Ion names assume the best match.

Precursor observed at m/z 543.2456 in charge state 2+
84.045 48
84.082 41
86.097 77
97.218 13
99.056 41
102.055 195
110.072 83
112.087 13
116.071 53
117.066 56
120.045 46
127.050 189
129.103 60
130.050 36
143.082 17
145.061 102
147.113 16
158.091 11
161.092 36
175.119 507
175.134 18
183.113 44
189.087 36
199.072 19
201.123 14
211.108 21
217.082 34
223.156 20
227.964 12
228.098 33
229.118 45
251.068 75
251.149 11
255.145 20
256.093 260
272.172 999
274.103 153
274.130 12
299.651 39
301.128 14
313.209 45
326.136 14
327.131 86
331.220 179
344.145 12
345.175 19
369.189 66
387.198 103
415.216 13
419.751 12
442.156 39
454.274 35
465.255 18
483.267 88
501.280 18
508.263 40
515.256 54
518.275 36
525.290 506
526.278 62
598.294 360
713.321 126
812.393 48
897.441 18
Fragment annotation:
y2	272.172
y1	175.119
y5	598.294
b3-H2O	256.093
Imm-E	102.055
b2-H2O	127.050
b3	274.103
y6	713.321
y3	387.198
b2	145.061
int. DPN	327.131
y3-H2O	369.189
a2	117.066
Imm-E-H2O	84.045
y7	812.393
int. EV	229.118
int. DPND	442.156
y5++	299.651
int. SE-CO	189.087
int. SE	217.082
int. EV-H2O	211.108
y2-NH3	255.145
int. SE-H2O	199.072
int. EV-CO	201.123
int. EVD-H2O	326.136
Imm-R-NH3	112.087
int. EVD	344.145
y1-NH3	158.091
ID: GSEVDPNDPR (confidence 99%)
PTMs: none | Precursor error: -1.7 ppm | Matched intensity: 66% | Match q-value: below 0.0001 | Protein: FHA domain/tetratricopeptide repeat protein (MXAN_2520, Q1D9D4) | Position in protein: 242-251

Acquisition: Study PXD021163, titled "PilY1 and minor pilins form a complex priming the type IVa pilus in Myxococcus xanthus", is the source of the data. The analysed material came from Myxococcus xanthus DK 1622. Sample details: strain: DK1622 derivative. The protease here was trypsin. Acquisition was done on Q Exactive.